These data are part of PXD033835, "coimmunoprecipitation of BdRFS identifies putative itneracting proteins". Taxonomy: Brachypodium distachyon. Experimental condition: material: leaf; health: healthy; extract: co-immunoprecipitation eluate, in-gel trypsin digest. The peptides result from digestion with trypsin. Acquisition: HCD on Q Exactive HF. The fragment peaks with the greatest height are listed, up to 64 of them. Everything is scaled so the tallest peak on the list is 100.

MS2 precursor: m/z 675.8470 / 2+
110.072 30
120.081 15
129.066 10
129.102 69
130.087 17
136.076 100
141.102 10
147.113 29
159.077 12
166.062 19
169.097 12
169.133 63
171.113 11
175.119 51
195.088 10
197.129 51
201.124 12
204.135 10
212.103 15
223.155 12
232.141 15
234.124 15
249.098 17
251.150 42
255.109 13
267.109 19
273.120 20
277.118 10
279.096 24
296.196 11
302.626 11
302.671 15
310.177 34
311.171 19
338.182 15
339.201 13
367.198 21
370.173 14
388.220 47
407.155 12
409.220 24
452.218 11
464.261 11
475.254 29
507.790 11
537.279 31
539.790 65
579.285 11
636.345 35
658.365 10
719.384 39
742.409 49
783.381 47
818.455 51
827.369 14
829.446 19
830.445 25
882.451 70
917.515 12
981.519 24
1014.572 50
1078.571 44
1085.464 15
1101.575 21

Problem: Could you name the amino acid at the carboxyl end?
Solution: The residue is arginine (R).

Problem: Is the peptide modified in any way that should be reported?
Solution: Reportable modification: yes; oxidation on M7.

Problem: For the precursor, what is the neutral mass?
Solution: Evaluating 2 × (m/z − 1.00728) gives 1349.679 Da.

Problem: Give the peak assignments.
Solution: 175.119 is y1 | 338.182 is y2 | 409.220 is y3 | 537.279 is y4 | 636.345 is y5 | 783.381 is y6 | 882.451 is y7 | 981.519 is y8 | 1078.571 is y9 | 539.790 is y9(2+) | 159.077 is b2 | 273.120 is b3 | 370.173 is b4 | 719.384 is y6-CH4SO | 818.455 is y7-CH4SO | 917.515 is y8-CH4SO | 1014.572 is y9-CH4SO | 507.790 is y9-CH4SO(2+) | 255.109 is b3-H2O | 452.218 is b5-NH3 | 296.196 is int. PVV | 311.171 is int. NPV | 136.076 is immonium Y

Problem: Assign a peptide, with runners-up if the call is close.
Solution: ASNPVVM[Oxidation]VQAYR
Match confidence: secure